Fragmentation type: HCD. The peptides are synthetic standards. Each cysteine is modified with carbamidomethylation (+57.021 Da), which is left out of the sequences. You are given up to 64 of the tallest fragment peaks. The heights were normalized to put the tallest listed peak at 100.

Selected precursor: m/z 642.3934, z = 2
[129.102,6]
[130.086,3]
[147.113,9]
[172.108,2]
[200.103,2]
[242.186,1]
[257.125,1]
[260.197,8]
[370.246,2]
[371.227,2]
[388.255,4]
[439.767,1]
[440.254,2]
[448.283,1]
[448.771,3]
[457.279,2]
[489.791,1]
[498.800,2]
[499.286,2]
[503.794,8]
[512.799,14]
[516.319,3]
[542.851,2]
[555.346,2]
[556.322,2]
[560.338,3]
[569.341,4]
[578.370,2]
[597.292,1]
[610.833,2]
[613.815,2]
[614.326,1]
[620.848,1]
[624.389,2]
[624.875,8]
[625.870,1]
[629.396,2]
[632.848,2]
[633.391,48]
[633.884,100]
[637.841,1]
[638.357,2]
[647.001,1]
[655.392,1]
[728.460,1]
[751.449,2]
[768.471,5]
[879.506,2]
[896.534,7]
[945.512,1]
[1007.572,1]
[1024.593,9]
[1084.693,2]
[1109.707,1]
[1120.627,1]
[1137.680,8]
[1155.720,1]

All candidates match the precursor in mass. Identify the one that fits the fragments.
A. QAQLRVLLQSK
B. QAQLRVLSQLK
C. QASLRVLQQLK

Answer: C

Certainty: 99%
Fragment ions: 633.88 precursor-NH3++; 633.39 precursor-H2O++; 512.80 b9++; 147.11 y1; 1024.59 b9; 260.20 y2; 1137.68 b10; 503.79 b9-H2O++; 896.53 b8; 129.10 y1-H2O; 768.47 b7; 569.34 b10++; 388.26 y3; 130.09 y1-NH3; 448.77 b8++; 516.32 y4; 560.34 b10-H2O++; 200.10 b2; 751.45 b7-NH3; 879.51 b8-NH3; 542.85 y9++; 629.40 y5; 1084.69 y9; 371.23 y3-NH3; 172.11 a2; 440.25 b8-NH3++; 638.36 b6-NH3; 499.29 y4-NH3; 370.25 y3-H2O; 556.32 b5; 578.37 y10++; 1007.57 b9-NH3; 655.39 b6; 1155.72 y10; 728.46 y6; 242.19 y2-H2O; 257.13 int QQ; 439.77 b8-H2O++